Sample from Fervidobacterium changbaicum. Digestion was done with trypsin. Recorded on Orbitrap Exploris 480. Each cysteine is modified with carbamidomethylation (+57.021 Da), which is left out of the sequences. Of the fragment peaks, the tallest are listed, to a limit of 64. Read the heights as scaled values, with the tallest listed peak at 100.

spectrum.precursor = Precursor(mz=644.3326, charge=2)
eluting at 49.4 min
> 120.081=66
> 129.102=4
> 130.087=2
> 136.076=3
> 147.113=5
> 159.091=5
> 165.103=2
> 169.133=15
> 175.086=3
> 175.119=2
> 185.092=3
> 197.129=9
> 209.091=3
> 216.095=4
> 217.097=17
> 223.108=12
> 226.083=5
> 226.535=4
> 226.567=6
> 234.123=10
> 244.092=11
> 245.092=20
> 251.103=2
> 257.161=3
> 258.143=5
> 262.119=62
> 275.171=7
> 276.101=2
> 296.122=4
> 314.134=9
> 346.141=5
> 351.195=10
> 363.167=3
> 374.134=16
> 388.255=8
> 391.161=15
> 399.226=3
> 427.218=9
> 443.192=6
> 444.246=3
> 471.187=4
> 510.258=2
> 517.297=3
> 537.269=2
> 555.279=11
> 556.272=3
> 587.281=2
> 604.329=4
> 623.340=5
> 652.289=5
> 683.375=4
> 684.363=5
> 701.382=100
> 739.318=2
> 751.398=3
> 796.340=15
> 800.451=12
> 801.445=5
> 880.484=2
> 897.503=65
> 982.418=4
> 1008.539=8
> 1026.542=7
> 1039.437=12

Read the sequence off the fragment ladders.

The uncharged mass of the precursor at m/z 644.3326 (2+) is 1286.651 Da.

y series read C-terminus first; origin at water plus a proton (19.018):
y1 147.113: +128.095 = K
y2 275.171: +128.058 = Q
y3 388.255: +113.084 = L/I
y4 517.297: +129.042 = E
y5 604.329: +87.032 = S
y6 701.382: +97.053 = P
y7 800.451: +99.069 = V
y8 897.503: +97.052 = P
y9 1026.542: +129.039 = E
End of the y ladder to MH+: 261.12 = a gap, perhaps F + N

b series read N-terminus first; origin at a proton (1.007):
b2 262.119: +261.112 = a gap, perhaps F + N
b3 391.161: +129.042 = E
b5 587.281: +196.120 = a gap, perhaps P + V

These steps get as far as [gap 261.112]EPVPSELQK, leaving the gaps open. L = Leu or Ile.

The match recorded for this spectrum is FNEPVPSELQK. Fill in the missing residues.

261.112 Da is FN, whose residues add up to 261.111.
Peptide mass: 1286.651 Da (calculated).

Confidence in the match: almost certain
Peak annotations: {"y1": 147.113, "y2": 275.171, "y3": 388.255, "y4": 517.297, "y5": 604.329, "y6": 701.382, "y6^2": 351.195, "y7": 800.451, "y8": 897.503, "y9": 1026.542, "b2": 262.119, "b3": 391.161, "b5": 587.281, "y1-H2O": 129.102, "y1-NH3": 130.087, "y2-H2O": 257.161, "y2-NH3": 258.143, "y6-H2O": 683.375, "y8-NH3": 880.484, "y9-H2O": 1008.539, "b2-NH3": 245.092, "b3-NH3": 374.134, "b4-NH3": 471.187, "a2": 234.123, "a3": 363.167, "int(PV-CO)": 169.133, "int(PS)": 185.092, "int(PV)": 197.129, "int(NE-H2O)": 226.083, "int(NE)": 244.092, "int(PSE-H2O)": 296.122, "int(PSE)": 314.134, "int(PSEL)": 427.218, "int(PVPSE)": 510.258, "int(PSELQ)": 555.279, "int(PVPSEL)": 623.340, "F immonium": 120.081}